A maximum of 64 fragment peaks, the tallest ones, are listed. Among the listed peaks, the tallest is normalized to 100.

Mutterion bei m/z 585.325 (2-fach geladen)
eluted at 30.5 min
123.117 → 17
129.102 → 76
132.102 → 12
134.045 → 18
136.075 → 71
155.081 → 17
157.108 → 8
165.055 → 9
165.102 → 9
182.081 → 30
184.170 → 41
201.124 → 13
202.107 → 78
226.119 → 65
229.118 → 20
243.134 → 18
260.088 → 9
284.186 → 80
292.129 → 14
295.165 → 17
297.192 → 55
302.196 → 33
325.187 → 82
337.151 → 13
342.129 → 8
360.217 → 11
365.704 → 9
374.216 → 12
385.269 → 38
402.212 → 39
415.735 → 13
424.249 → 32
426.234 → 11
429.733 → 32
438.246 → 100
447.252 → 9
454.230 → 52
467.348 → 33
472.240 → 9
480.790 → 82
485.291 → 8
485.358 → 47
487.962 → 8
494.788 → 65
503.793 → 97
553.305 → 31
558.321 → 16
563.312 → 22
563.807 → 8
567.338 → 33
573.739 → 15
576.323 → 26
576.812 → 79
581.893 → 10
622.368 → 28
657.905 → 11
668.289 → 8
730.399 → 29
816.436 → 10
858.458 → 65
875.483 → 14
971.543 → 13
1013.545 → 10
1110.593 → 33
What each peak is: 182.081 is y_1; 295.165 is y_2; 1013.545 is y_8; 485.291 is b_4; 374.216 is b_6++; 875.483 is b_7; 438.246 is b_7++; 494.788 is b_8++; 567.338 is b_5-NH3; 730.399 is b_6-NH3; 365.704 is b_6-NH3++; 858.458 is b_7-NH3; 429.733 is b_7-NH3++; 971.543 is b_8-NH3; 576.323 is precursor-H2O++; 576.812 is precursor-NH3++; 136.075 is Y immonium
Best candidate: RTRAVYQIY
Assignment confidence: 99%
Alternative assignments: none found
Theoretical neutral mass: 1168.6353 Da | Share of listed intensity explained: 31% | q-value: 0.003 | Protein's organism: Homo sapiens | Stretches of unproven order: T2-A4, V5-Y6

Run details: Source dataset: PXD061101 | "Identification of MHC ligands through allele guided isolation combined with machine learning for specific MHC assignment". Origin (species): Homo sapiens. Conditions of this sample: strain: LP-1; material: cell line MHC class I immunopeptides; extract: 35% acetonitrile C18 elution. Take into account that no protease digestion was applied to these peptides. Fragmentation by HCD; spectra measured on Q Exactive.